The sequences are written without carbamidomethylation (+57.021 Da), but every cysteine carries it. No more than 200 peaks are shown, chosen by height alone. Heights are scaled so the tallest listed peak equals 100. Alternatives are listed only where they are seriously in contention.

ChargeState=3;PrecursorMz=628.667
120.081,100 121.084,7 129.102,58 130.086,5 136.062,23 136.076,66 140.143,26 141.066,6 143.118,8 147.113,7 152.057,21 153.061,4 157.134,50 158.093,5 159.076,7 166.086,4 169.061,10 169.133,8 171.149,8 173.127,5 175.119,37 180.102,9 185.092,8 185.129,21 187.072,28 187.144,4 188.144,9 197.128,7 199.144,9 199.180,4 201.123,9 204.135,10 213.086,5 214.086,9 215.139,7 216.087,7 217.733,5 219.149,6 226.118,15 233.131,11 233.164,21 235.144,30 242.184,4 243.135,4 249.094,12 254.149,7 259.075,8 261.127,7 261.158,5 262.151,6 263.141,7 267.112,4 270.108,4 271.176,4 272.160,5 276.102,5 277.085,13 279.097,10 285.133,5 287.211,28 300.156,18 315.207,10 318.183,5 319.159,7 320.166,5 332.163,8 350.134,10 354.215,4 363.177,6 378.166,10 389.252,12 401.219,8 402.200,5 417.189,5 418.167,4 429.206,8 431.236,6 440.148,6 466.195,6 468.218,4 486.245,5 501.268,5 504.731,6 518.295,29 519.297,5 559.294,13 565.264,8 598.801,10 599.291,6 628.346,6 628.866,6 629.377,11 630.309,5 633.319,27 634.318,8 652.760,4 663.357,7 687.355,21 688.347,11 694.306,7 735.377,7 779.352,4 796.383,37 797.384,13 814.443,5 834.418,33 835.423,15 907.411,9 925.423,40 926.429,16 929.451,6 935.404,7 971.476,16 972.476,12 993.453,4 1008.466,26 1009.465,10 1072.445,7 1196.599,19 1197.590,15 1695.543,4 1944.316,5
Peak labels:
175.119  y1 +R
431.236  y3 +QQ
559.294  y4 +Q
687.355  y5 +Q
834.418  y6 +F
971.476  y7 +H
486.245  y7 2+
1196.599  y9 +PQ
598.801  y9 2+
187.072  b2 +EG
300.156  b3 +L
663.357  b11 2+
158.093  y1-NH3
169.061  b2-H2O
159.076  a2
272.160  a3
318.183  int GLF
354.215  int KPQ
363.177  int PQH
120.081  immonium F
121.084  immonium F iso1
835.423  y6 iso1
972.476  y7 iso1
Proposed peptide: EGLFIKPQHFQQQQR
Reliability: almost certain, 99%
PTMs: none
Molecular formula: C85H130N26O23
Calculated mass: 1882.9802 Da
Explained intensity: 26%
Bonds covered: 9 of 14
Species: Proteus mirabilis
Neutral mass: 1882.979 Da
Residues the ladder does not order: E1-G2, F4-K6, P7-Q8
Further peaks fit a co-eluting peptide: ALM[+15.9949]EYDETLR, charge 2, m/z 628.79; its peaks: b2 185.129, b3 332.163, y3 389.252, y4 518.295, y5 633.319, y6 796.383, y7 925.423

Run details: The study's record names Candida albicans and Proteus mirabilis HI4320. Experimental condition: strain: HI4320; medium: KBM cell culture medium; treatment: none (unconditioned medium); time: 5 h. The enzyme used for digestion was trypsin. Recorded on Q Exactive HF.